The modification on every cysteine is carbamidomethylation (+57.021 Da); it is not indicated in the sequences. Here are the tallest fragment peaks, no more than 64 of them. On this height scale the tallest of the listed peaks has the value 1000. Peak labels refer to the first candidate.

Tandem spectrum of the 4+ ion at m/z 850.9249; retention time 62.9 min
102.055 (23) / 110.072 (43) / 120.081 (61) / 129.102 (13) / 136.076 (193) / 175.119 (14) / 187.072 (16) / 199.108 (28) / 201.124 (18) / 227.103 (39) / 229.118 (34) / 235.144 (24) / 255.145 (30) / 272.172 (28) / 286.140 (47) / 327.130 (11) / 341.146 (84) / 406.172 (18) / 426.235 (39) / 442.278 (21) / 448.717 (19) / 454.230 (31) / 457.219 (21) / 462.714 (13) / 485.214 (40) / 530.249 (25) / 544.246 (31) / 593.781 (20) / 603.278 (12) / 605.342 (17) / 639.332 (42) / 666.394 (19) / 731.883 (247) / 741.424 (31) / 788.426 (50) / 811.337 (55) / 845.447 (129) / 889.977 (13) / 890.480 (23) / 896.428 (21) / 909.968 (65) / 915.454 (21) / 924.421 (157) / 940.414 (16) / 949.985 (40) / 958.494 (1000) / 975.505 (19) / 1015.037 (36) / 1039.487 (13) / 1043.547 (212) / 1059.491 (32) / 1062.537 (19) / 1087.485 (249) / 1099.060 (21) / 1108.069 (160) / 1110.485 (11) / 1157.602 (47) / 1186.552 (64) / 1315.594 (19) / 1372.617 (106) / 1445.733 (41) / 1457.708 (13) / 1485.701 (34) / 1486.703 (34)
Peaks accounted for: 958.49 [y16^2+]; 1087.49 [b9]; 731.88 [y12^2+]; 1043.55 [y18^2+]; 136.08 [Y immonium]; 1108.07 [y19^2+]; 924.42 [b8]; 845.45 [y14^2+]; 1372.62 [b12]; 341.15 [internal-PEN]; 909.97 [y15^2+]; 1186.55 [b10]; 120.08 [F immonium]; 811.34 [b7]; 788.43 [y13^2+]; 286.14 [internal-VEG]; 1157.60 [y20^2+]; 110.07 [H immonium]; 639.33 [y16^3+]; 1445.73 [y12-NH3]; 485.21 [b4]; 949.99 [y16-NH3^2+]; 227.10 [internal-PE]; 1015.04 [y17^2+]; 229.12 [internal-DL]; 1486.70 [b13 13C]; 1485.70 [b13]; 1059.49 [a9]; 454.23 [internal-LPEN]; 544.25 [b9^2+]; 255.15 [y2-NH3]; 199.11 [internal-PE-CO]; 272.17 [y2]; 102.06 [E immonium]; 896.43 [a8]; 1099.06 [y19-H2O^2+]; 457.22 [a4]; 442.28 [y4]; 593.78 [b10^2+]; 1062.54 [y9]; 1315.59 [b11]; 975.51 [y8]; 406.17 [b7^2+]; 201.12 [internal-DL-CO]; 605.34 [y5]; 187.07 [internal-EG]; 175.12 [y1]; 462.71 [b8^2+]; 1457.71 [a13]; 603.28 [internal-PNDLY]; 327.13 [internal-PND]
Rank 1: FEAHPNDLYVEGLPENIPFRSPSWYGIPR 0.99
Mods: none
Chemical formula: C159H226N40O44
Theoretical neutral mass: 3399.6677 Da
Intensity explained: 93%
Neutral mass: 3399.670 Da
Residues whose order the peaks leave open: F1-H4, P5-D7, P18-R20, P22-W24, G26-I27

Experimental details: The sample under study is from Homo sapiens. Experimental condition: strain: HEK293; material: cells; fraction: 04. The protease used was trypsin. Fragmentation type: HCD.